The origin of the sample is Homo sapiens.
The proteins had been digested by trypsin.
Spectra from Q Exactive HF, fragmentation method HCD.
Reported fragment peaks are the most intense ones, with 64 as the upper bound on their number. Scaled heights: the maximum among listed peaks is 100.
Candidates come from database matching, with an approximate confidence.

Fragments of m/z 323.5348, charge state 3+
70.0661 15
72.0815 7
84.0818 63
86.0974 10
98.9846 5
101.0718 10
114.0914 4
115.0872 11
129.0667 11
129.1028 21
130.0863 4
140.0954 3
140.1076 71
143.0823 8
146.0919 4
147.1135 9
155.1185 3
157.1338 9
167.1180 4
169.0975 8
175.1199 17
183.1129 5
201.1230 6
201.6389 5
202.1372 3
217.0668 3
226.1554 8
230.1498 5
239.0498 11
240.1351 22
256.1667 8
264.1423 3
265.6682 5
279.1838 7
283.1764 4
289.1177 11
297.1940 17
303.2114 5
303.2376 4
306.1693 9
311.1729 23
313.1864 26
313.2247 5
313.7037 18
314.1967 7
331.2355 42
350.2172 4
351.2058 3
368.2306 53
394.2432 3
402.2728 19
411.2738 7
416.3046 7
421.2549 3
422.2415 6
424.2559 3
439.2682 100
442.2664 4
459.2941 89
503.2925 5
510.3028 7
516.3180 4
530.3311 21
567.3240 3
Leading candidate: KPAAAAGAK[Propionyl]K
Estimated confidence: fairly confident
Elemental formula: C43H77N13O12
Theoretical neutral mass: 967.5815 Da
Precursor mass error: +1.1 ppm
Backbone bonds with an ion: 8 of 9
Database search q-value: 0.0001
Protein match: Histone H1.4 (H1-4, P10412)
Position in protein: 160-169
Measured neutral mass: 967.583 Da
Stretches of unproven order: K1-P2
Labelled peaks:
70.0661,immonium P
84.0818,immonium K-NH3
101.0718,int AG-CO
115.0872,int AA-CO
129.0667,int AG
129.1028,y1-H2O
130.0863,y1-NH3
140.0954,b3-H2O^2
143.0823,int AA
147.1135,y1
169.0975,int PA
201.6389,y3^2
226.1554,b2
230.1498,y4^2
240.1351,int PAA
256.1667,int AK[Propionyl]
265.6682,y5^2
279.1838,b3-H2O
297.1940,b3
311.1729,b8-NH3^2
313.1864,int GAK[Propionyl]
313.2247,y2-H2O
331.2355,y2
350.2172,b4-H2O
351.2058,b4-NH3
368.2306,b4
402.2728,y3
411.2738,a5
421.2549,b5-H2O
422.2415,b5-NH3
439.2682,b5
442.2664,y4-NH3
459.2941,y4
510.3028,b6
530.3311,y5
567.3240,b7